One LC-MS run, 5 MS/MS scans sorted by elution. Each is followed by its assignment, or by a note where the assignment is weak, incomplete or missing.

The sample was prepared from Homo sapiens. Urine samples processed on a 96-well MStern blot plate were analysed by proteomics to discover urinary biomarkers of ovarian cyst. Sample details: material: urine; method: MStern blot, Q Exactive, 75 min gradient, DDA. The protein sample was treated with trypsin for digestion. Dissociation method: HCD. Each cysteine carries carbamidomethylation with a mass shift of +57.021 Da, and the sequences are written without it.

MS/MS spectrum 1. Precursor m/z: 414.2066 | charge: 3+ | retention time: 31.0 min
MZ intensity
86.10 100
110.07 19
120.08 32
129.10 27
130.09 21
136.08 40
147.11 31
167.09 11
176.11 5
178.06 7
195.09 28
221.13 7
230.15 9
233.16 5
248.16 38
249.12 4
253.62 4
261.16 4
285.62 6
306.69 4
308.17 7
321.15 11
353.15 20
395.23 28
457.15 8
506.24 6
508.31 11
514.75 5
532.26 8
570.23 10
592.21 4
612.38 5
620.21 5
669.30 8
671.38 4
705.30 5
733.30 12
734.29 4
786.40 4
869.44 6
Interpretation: LGHM[+15.9949]DYLFTK
Certainty: very high, 99%
Molecular formula: C57H85N13O16S; Theoretical neutral mass: 1239.5958 Da; Matched intensity: 86%; Neutral mass: 1239.598 Da
Peaks accounted for: 86.10 [imm. L/I] | 110.07 [imm. H] | 120.08 [imm. F] | 129.10 [y1-H2O] | 130.09 [y1-NH3] | 136.08 [imm. Y] | 147.11 [y1] | 167.09 [internal GH-CO] | 195.09 [internal GH] | 221.13 [internal FT-CO] | 230.15 [y2-H2O] | 233.16 [internal LF-CO] | 248.16 [y2] | 249.12 [internal FT] | 261.16 [internal LF] | 285.62 [b5²⁺] | 308.17 [b3] | 395.23 [y3] | 457.15 [internal GHM[+15.9949]D] | 506.24 [b5-CH4SO] | 508.31 [y4] | 570.23 [b5] | 669.30 [b6-CH4SO] | 671.38 [y5] | 705.30 [a6] | 733.30 [b6] | 786.40 [y6] | 869.44 [y7-CH4SO]

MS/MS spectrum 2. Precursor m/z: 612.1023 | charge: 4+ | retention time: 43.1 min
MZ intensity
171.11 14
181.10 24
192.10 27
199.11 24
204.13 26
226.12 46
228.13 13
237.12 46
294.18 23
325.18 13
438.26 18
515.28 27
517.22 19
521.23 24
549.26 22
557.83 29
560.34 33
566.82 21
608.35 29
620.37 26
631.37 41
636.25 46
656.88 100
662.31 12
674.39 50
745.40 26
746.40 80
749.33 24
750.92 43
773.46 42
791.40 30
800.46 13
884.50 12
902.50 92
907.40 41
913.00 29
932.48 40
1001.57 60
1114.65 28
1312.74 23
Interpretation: YTKKVPQVSTPTLVEVSRNLGK via the M+1 peak
Certainty: high, 90%
Molecular formula: C109H186N30O33; Theoretical neutral mass: 2443.3799 Da; Matched intensity: 63%; Neutral mass: 2444.380 Da (M+1 peak)
Peaks accounted for: 171.11 [internal LG] | 181.10 [internal TP-H2O] | 199.11 [internal TP] | 204.13 [y2] | 226.12 [internal PQ] | 228.13 [internal QV] | 237.12 [a2] | 294.18 [y5²⁺] | 325.18 [internal VPQ] | 438.26 [y12³⁺] | 557.83 [y10²⁺] | 566.82 [b10²⁺] | 608.35 [y11²⁺] | 620.37 [b5] | 656.88 [y12²⁺] | 674.39 [y6] | 750.92 [y14²⁺] | 773.46 [y7] | 800.46 [y15²⁺] | 884.50 [y8-H2O] | 902.50 [y8] | 913.00 [y17²⁺] | 1001.57 [y9] | 1114.65 [y10] | 1312.74 [y12]

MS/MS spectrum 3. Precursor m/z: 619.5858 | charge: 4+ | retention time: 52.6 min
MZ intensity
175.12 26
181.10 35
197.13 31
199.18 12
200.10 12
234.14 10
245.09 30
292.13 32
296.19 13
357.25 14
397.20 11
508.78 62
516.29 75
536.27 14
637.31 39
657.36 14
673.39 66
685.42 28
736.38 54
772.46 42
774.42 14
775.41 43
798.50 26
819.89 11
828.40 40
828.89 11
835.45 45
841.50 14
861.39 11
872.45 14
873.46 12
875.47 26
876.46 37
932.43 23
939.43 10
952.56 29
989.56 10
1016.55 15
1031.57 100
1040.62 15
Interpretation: YQVLRDPPFASGLPVVVTHSHR
Certainty: high, 90%
Molecular formula: C113H175N33O30; Theoretical neutral mass: 2474.3183 Da; Matched intensity: 39%; Neutral mass: 2474.314 Da
Peaks accounted for: 175.12 [y1] | 292.13 [b2] | 296.19 [internal PVV] | 516.29 [y9²⁺] | 536.27 [y4] | 637.31 [y5] | 736.38 [y6] | 775.41 [b6] | 835.45 [y7] | 1031.57 [y9]

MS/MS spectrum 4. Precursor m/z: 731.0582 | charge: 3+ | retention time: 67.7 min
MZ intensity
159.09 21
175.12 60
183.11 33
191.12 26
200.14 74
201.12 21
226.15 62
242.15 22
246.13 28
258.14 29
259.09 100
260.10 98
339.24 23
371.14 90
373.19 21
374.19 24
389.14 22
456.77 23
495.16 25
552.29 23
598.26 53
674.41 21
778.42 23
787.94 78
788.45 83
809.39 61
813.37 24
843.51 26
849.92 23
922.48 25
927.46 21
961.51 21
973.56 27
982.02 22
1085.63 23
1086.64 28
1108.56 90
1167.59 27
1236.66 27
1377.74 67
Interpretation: QVCIDPKLKWIQEYLEK via the M+1 peak
Certainty: moderate, 70%
Other candidates: Q[+0.9840]VCIDPKLKWIQEYLEK (very low, 20%)
Neutral mass: 2190.153 Da (M+1 peak)
Peaks accounted for (first sequence): 159.09 [imm. W] | 200.14 [a2] | 258.14 [y2-H2O] | 339.24 [internal PKL] | 371.14 [b3-NH3] | 373.19 [internal VCI] | 389.14 [internal CID] | 552.29 [y4] | 598.26 [b5-H2O] | 787.94 [y12²⁺] | 788.45 [y12²⁺ 13C] | 809.39 [y6] | 922.48 [y7] | 982.02 [y15²⁺] | 1108.56 [y8] | 1236.66 [y9]

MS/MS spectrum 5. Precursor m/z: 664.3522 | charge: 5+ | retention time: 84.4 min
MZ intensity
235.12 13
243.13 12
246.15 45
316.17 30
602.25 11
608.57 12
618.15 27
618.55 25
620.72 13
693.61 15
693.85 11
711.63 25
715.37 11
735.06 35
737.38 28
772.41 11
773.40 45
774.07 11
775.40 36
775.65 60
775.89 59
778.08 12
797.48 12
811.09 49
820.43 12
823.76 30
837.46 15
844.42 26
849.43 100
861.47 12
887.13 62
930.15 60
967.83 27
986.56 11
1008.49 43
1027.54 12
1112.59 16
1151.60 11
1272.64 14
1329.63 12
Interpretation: TVQSLEIDLDSMRNLKASLENSLREVEAR via the M+1 peak
Certainty: high, 90%
Molecular formula: C138H238N42O50S; Theoretical neutral mass: 3315.7093 Da; Matched intensity: 38%; Neutral mass: 3316.725 Da (M+1 peak)
Peaks accounted for: 243.13 [internal LE] | 246.15 [y2] | 735.06 [y19³⁺] | 737.38 [y13²⁺] | 773.40 [y20³⁺] | 811.09 [y21³⁺] | 849.43 [y22³⁺] | 887.13 [y23³⁺] | 967.83 [y25³⁺]